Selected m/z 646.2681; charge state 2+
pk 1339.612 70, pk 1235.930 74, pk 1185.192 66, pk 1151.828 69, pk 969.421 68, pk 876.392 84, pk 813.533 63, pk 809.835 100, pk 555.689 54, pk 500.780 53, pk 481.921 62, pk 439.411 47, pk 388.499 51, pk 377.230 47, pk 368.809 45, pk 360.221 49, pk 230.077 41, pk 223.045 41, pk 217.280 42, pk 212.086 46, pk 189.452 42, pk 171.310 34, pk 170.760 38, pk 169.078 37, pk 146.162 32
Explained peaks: 876.392 (y_7) | 230.077 (b_2 +DN)
Best match: DNGEVEDQEEK (0.60)
Measured neutral mass: 1290.522 Da

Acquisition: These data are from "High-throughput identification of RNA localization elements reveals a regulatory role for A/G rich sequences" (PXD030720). Origin (species): Mus musculus. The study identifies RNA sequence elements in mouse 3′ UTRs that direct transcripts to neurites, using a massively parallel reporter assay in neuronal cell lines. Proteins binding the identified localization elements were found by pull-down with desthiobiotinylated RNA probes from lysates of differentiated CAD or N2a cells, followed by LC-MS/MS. Proteolysis was carried out with trypsin. Acquired on Q Exactive HF. Multiply charged fragments may be listed at their singly charged m/z, since the data were charge-deconvoluted.